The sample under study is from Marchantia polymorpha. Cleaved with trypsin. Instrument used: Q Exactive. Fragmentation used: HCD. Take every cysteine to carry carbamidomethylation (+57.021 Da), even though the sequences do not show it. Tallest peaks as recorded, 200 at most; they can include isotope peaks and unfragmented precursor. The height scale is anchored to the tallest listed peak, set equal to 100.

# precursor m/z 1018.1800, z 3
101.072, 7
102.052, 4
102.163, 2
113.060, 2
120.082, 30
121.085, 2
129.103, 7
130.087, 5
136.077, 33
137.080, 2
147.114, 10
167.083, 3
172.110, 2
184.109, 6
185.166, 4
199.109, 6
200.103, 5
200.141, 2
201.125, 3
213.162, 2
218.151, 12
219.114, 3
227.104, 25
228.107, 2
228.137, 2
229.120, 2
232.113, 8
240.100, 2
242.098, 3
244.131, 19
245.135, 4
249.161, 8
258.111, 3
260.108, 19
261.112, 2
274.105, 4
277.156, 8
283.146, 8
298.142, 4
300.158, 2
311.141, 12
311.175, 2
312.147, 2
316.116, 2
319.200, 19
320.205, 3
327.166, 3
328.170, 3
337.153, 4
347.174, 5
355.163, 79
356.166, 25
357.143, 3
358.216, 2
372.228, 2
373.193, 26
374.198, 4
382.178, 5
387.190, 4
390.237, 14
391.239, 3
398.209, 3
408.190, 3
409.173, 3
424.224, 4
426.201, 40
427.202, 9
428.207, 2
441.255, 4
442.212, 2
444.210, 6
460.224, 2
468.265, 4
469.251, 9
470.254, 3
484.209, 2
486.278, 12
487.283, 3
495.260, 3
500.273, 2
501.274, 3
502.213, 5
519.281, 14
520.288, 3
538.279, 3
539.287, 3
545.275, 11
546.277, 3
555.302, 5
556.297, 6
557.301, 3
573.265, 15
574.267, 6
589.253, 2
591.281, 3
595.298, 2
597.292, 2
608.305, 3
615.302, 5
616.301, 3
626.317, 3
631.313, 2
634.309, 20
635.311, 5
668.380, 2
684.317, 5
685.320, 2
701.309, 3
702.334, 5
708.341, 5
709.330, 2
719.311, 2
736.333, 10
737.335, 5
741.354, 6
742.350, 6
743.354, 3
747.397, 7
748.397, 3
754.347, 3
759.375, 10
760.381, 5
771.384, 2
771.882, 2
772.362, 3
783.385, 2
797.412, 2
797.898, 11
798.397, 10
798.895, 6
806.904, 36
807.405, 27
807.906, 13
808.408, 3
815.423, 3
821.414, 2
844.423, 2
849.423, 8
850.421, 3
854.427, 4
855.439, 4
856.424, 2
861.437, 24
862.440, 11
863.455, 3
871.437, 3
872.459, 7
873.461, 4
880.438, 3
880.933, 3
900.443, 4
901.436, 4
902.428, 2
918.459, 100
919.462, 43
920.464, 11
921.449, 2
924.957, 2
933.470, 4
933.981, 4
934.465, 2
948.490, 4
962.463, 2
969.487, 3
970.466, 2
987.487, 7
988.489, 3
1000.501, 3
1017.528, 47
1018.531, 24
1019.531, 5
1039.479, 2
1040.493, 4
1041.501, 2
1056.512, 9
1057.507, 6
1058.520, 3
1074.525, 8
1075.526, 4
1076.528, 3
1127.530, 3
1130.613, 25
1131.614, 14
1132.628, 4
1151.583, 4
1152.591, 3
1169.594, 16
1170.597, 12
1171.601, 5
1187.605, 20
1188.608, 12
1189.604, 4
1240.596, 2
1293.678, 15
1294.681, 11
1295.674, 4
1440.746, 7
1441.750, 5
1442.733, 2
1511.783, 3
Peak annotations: 147.114 y1 +K; 218.151 y2 +A; 319.200 y3 +T; 390.237 y4 +A; 519.281 y5 +E; 634.309 y6 +D; 747.397 y7 +I; 861.437 y8 +N; 918.459 y9 +G; 1130.613 y11 +LV; 1293.678 y12 +Y; 1440.746 y13 +F; 1511.783 y14 +A; 933.470 y17++ +PEQ; 260.108 b2 +QM; 373.193 b3 +I; 486.278 b4 +L; 759.375 b7 +SGE; 872.459 b8 +L; 987.487 b9 +D; 1074.525 b10 +S; 1187.605 b11 +L; 129.103 y1-H2O; 130.087 y1-NH3; 200.141 y2-H2O; 201.125 y2-NH3; 372.228 y4-H2O; 501.274 y5-H2O; 900.443 y9-H2O; 901.436 y9-NH3; 1000.501 y10-NH3; 924.957 y17-NH3++; 242.098 b2-H2O; 468.265 b4-H2O; 469.251 b4-NH3; 555.302 b5-H2O; 742.350 b7-NH3; 969.487 b9-H2O; 970.466 b9-NH3; 1056.512 b10-H2O; 1169.594 b11-H2O; 101.072 a1; 232.113 a2; 172.110 internal-QA-CO; 185.166 internal-LV-CO; 199.109 internal-PE-CO; 200.103 internal-QA; 213.162 internal-LV; 219.114 internal-AF; 227.104 internal-PE; 228.137 internal-NI; 229.120 internal-LD; 240.100 internal-EQ-H2O; 244.131 internal-ATA; 245.135 internal-MI; 249.161 internal-YL-CO; 258.111 internal-EQ; 274.105 internal-SGE; 277.156 internal-YL; 283.146 internal-FY-CO; 300.158 internal-GEL; 311.141 internal-FY; 316.116 internal-DEA; 337.153 internal-PEQ-H2O; 347.174 internal-QAF; 355.163 internal-PEQ; 358.216 internal-MIL; 382.178 internal-AFY; 387.190 internal-LSGE; 424.224 internal-FYL; 426.201 internal-PEQA; 495.260 internal-AFYL; 736.333 internal-PEQAFY; 120.082 imm. F; 136.077 imm. Y; 121.085 imm. F iso1; 137.080 imm. Y iso1; 228.107 internal-PE iso1; 261.112 b2 iso1; 312.147 internal-FY iso1; 320.205 y3 iso1; 356.166 internal-PEQ iso1; 374.198 b3 iso1; 391.239 y4 iso1; 427.202 internal-PEQA iso1; 428.207 internal-PEQA iso2; 470.254 b4-NH3 iso1; 487.283 b4 iso1; 520.288 y5 iso1; 635.311 y6 iso1; 737.335 internal-PEQAFY iso1; 743.354 b7-NH3 iso1; 748.397 y7 iso1; 760.381 b7 iso1; 862.440 y8 iso1; 873.461 b8 iso1; 919.462 y9 iso1; 920.464 y9 iso2; 988.489 b9 iso1; 1057.507 b10-H2O iso1; 1058.520 b10-H2O iso2; 1075.526 b10 iso1; 1076.528 b10 iso2; 1131.614 y11 iso1; 1132.628 y11 iso2; 1170.597 b11-H2O iso1; 1171.601 b11-H2O iso2; 1188.608 b11 iso1; 1189.604 b11 iso2; 1294.681 y12 iso1; 1295.674 y12 iso2; 1441.750 y13 iso1
Plausible peptides:
#1 QMILSGELDSLPEQAFYLVGNIDEATAK, probability 0.99
Mods: none | Precursor error: +2.3 ppm | Source protein: ATP synthase subunit beta, chloroplastic (atpB, P06284) | Position in protein: 457-484 | Species: Marchantia polymorpha | Observed mass: 3051.518 Da | Termini: one end was not made by the enzyme | Order not fixed by the main ion series: Q1-M2, S5-E7, P12-Q14, L18-V19